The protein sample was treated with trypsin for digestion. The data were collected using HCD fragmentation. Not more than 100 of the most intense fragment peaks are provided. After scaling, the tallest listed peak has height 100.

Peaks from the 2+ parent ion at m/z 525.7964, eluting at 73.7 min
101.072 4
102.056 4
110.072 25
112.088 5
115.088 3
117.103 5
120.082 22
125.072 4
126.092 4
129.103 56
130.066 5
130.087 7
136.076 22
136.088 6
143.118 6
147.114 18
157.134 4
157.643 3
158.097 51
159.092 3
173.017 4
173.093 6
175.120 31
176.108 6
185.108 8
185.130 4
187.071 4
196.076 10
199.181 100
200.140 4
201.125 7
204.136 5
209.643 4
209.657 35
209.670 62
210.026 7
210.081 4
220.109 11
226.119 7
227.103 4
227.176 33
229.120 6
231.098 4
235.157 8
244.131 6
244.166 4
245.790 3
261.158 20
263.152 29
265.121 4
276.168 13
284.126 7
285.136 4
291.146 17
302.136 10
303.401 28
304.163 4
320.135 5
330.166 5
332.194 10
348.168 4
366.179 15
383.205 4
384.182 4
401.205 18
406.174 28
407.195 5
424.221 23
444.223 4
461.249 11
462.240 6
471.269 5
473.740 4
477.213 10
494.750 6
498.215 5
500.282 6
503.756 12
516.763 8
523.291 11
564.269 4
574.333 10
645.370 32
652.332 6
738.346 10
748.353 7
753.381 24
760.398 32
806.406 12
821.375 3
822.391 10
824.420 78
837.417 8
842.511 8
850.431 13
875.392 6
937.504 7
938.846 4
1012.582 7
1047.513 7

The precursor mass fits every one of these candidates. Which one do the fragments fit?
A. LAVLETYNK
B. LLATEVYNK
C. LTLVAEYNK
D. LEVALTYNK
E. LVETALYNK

B, namely LLATEVYNK. b and y ions with a match: 5 for A, 9 for B, 4 for C, 4 for D and 4 for E.

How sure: 99%
Annotated peaks: {"102.056": "immonium E", "129.103": "y1-18", "130.087": "y1-17", "136.076": "immonium Y", "147.114": "y1", "199.181": "a2", "227.176": "b2", "244.131": "y2-17", "261.158": "y2", "284.126": "int ATE-18", "302.136": "int ATE", "330.166": "int TEV", "401.205": "int ATEV", "407.195": "y3-17", "424.221": "y3", "523.291": "y4", "652.332": "y5", "753.381": "y6", "806.406": "y7-18", "824.420": "y7", "937.504": "y8"}